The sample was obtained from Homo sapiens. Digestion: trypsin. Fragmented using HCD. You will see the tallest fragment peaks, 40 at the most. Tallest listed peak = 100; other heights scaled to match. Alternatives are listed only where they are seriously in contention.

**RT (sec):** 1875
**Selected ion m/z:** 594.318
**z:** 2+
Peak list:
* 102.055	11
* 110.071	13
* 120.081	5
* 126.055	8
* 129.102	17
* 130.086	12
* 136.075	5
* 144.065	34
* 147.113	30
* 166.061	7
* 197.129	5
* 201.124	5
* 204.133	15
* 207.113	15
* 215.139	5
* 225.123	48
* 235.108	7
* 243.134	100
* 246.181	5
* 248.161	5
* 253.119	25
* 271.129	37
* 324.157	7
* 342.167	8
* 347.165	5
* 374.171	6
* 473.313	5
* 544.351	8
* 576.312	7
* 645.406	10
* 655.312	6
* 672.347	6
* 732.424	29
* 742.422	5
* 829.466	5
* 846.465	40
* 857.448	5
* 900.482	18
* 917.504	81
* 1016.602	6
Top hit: [+42.0106]-EVANSTANLVK - 0.99
PTMs: acetylation on the N-terminus; Elemental formula: C50H86N14O19; Calculated mass: 1186.6194 Da; Order not fixed by the main ion series: E1-V2, S5-T6, N8-L9
Interpreted peaks:
  147.113 y1
  246.181 y2
  473.313 y4
  544.351 y5
  732.424 y7
  846.465 y8
  917.504 y9
  271.129 b2
  342.167 b3
  129.102 y1-H2O
  130.086 y1-NH3
  900.482 y9-NH3
  253.119 b2-H2O
  324.157 b3-H2O
  144.065 a1
  243.134 a2
  102.055 imm(E)